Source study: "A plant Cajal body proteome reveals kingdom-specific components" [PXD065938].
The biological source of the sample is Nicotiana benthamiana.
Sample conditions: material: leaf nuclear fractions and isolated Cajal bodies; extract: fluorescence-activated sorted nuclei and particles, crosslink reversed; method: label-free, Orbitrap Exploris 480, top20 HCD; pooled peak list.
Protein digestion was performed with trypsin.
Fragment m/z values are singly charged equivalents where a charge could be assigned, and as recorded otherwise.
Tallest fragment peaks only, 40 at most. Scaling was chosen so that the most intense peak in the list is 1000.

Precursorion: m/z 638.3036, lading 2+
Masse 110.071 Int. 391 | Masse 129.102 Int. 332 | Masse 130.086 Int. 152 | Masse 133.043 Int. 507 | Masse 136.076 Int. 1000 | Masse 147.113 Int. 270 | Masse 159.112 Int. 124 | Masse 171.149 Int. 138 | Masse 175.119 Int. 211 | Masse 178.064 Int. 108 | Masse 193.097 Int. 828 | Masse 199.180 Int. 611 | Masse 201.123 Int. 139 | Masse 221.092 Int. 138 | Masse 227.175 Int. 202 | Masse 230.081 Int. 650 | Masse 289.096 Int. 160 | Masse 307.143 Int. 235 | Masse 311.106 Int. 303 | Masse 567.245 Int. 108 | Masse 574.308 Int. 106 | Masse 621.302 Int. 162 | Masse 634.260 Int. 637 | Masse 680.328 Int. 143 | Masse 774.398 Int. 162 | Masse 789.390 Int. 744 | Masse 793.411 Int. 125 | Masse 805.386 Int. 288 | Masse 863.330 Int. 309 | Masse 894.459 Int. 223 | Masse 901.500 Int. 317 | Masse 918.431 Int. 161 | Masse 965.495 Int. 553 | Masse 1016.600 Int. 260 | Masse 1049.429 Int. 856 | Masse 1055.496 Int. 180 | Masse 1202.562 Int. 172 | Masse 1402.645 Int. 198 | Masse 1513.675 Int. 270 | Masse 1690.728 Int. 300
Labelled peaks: y1 +K at 147.113; y5 at 567.245; y6 +I at 680.328; y7 +I at 793.411; y8 +T at 894.459; y9 +A at 965.495; b2 +YM(+15.99) at 311.106; y1-H2O at 129.102; y1-NH3 at 130.086; y2-NH3 at 201.123; y9-CH4SO at 901.500; Imm-Y at 136.076
Proposed peptide: YM(+15.99)ATIIM(+15.99)DSAK, probability 99%
Modifications: oxidation on M2 and oxidation on M7
Monoisotopic mass: 1274.5887 Da
Precursor error: +3.1 ppm
Bonds covered: 6 of 10
Neutral mass: 1274.593 Da